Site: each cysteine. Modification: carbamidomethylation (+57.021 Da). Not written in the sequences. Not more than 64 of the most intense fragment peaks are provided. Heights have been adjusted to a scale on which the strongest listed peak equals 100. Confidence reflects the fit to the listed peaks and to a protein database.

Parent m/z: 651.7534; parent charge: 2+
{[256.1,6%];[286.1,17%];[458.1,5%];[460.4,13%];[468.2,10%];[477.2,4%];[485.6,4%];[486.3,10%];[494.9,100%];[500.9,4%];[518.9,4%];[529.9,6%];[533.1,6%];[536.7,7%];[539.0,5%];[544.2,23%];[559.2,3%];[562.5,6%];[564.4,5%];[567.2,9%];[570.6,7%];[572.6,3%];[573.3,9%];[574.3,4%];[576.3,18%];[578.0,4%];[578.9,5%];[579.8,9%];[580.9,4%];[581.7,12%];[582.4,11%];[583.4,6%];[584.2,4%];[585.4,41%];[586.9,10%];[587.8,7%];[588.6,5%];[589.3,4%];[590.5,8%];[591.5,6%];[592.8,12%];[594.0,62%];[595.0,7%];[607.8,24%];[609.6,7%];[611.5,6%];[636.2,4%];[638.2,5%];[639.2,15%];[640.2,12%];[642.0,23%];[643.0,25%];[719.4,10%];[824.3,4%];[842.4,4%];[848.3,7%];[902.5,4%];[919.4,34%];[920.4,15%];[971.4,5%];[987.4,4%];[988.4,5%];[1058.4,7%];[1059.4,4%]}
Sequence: SES[Phospho]AENHSYAK, 99%
Mods: phosphorylation on S3; Chemical formula: C50H76N15O24P; Calculated mass: 1301.4925 Da; Mass error: -0.2 ppm; Intensity explained: 27%; Protein's organism: Mus musculus; Measured neutral mass: 1301.492 Da; Order not shown by the fragments: S1-E2, N6-H7, S8-K11
Assigned peaks: 286.1 b3-H3PO4, 460.4 y8^2, 468.2 y4, 486.3 b5-H3PO4, 544.2 y9^2, 584.2 b5, 643.0 p-H2O^2, 719.4 y6, 824.3 b8-H3PO4, 848.3 y7, 902.5 y8-NH3, 919.4 y8, 920.4 y8 M+1, 987.4 b9-H3PO4, 988.4 y9-H3PO4, 1058.4 b10-H3PO4, 1059.4 b10-H3PO4 M+1

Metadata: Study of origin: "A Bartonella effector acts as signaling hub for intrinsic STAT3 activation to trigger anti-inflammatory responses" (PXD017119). The sample was taken from Mus musculus. Sample conditions: strain: JAWS II; extract: TiO2 phosphopeptide enrichment. Which instrument? LTQ Orbitrap Elite. The fragment scans are low resolution (about ±0.5 m/z).